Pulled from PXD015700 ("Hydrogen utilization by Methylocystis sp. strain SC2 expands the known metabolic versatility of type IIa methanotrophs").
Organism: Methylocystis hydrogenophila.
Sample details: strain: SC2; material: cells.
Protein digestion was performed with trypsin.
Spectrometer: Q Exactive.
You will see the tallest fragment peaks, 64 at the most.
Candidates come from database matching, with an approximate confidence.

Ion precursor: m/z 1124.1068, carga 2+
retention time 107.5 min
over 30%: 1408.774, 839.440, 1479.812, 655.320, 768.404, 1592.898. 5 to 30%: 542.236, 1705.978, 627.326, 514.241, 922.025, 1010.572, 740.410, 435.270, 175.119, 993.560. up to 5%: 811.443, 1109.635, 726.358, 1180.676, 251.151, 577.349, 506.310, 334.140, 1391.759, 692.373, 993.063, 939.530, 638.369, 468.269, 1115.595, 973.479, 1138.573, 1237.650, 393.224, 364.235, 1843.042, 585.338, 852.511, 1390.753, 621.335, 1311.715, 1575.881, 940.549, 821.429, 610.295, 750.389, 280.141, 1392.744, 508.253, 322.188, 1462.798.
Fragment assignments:
mz,ion
175.119,y1 +R
468.269,y4 +GHV
638.369,y6 +GL
852.511,y8 +TL
939.530,y9 +S
1010.572,y10 +A
1109.635,y11 +V
1180.676,y12 +A
1311.715,y13 +M
1408.774,y14 +P
1479.812,y15 +A
740.410,y15^2+
1592.898,y16 +L
1705.978,y17 +L
1843.042,y18 +H
922.025,y18^2+
993.063,y20^2+ +AA
334.140,b3 +FDA
542.236,b5 +AH
655.320,b6 +L
768.404,b7 +L
839.440,b8 +A
1138.573,b11 +PMA
1237.650,b12 +V
993.560,y10-17
1390.753,y14-18
1391.759,y14-17
1462.798,y15-17
1575.881,y16-17
750.389,b7-18
821.429,b8-18
514.241,a5
627.326,a6
811.443,a8
1115.595,precursor-17^2+
251.151,internal HL
280.141,internal AAH
322.188,internal AHL
364.235,internal HLL
393.224,internal AAHL
435.270,internal AHLL
Match: FDAAHLLAPMAVASTLGLGHVR
Estimated confidence: 0.99
Mods: none
Formula: C101H163N29O27S
Calculated monoisotopic mass: 2246.1994 Da
Error: -0.2 ppm
Neutral mass: 2246.199 Da